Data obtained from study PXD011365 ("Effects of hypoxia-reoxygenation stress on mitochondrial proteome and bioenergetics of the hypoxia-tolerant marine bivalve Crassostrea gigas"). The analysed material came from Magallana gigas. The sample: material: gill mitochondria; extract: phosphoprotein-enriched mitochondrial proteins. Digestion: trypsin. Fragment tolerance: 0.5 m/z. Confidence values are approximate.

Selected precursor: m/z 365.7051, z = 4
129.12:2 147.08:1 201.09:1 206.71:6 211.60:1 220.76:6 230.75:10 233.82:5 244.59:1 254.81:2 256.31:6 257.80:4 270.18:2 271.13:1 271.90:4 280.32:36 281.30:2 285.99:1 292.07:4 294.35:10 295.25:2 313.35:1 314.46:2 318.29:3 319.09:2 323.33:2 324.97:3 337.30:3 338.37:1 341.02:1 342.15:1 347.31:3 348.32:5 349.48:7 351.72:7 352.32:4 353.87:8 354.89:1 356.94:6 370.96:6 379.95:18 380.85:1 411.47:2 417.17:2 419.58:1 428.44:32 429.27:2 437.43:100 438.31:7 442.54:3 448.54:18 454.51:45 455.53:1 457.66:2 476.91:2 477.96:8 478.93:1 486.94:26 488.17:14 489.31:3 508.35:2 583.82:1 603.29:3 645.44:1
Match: VKEMVDLHTLFK 99%
Elemental formula: C67H110N16O18S
Calculated mass: 1458.7905 Da
Mass error: +0.6 ppm
Bonds covered: 5 of 11
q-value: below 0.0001
Measured neutral mass: 1458.791 Da
Order not fixed by the main ion series: K2-M4, L7-H8, T9-K12
Identified fragments:
y7(2+)	437.43
y11(3+)	454.51
y7-18(2+)	428.44
y8(2+)	486.94
y11-18(3+) or y11-17(3+)	448.54
y6(2+)	379.95
b5(2+) or y2	294.35
y8-18(2+)	477.96
y4	508.35